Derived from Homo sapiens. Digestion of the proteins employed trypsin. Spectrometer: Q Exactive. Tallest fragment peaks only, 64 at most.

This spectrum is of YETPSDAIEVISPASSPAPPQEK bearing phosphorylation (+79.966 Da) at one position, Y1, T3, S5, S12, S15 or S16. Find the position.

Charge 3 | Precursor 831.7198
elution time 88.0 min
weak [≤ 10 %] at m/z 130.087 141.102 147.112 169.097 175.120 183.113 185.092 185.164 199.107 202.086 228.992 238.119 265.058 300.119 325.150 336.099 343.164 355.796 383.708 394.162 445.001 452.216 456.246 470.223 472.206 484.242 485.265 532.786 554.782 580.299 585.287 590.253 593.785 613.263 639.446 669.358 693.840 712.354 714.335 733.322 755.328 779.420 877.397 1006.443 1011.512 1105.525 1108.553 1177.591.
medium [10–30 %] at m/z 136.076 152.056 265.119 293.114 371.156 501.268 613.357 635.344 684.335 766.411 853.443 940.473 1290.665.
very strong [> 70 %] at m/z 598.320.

Site = S12; peptide = YETPSDAIEVIS[Phospho]PASSPAPPQEK. Checked against y11++ at 554.782, y9 at 940.473 and y11 at 1108.553: S12 fits, no fit for S15. ion(s): y11++ at 554.782, y8 at 853.443 and y9 at 940.473 | fits: S12 | does not fit: S16. The evidence from b8 at 877.397 and b9 at 1006.443 fits S12 and not S5.

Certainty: almost certain, 99%
Ion assignments: 130.087 [y1-NH3]; 136.076 [immonium Y]; 141.102 [internal-PA-CO]; 147.112 [y1]; 169.097 [internal-PA]; 185.092 [internal-PS]; 199.107 [internal-TP]; 265.058 [internal-S[Phospho]P]; 265.119 [a2]; 293.114 [b2]; 300.119 [internal-PSD]; 336.099 [internal-S[Phospho]PA]; 343.164 [internal-PASS]; 371.156 [internal-PSDA]; 383.708 [y7++]; 394.162 [b3]; 452.216 [internal-PPQE]; 484.242 [y4-NH3]; 501.268 [y4]; 554.782 [y11++]; 598.320 [y5]; 669.358 [y6]; 766.411 [y7]; 853.443 [y8]; 877.397 [b8]; 940.473 [y9]; 1006.443 [b9]; 1011.512 [y10]; 1108.553 [y11]; 1177.591 [y12-H3PO4]; 1290.665 [y13-H3PO4]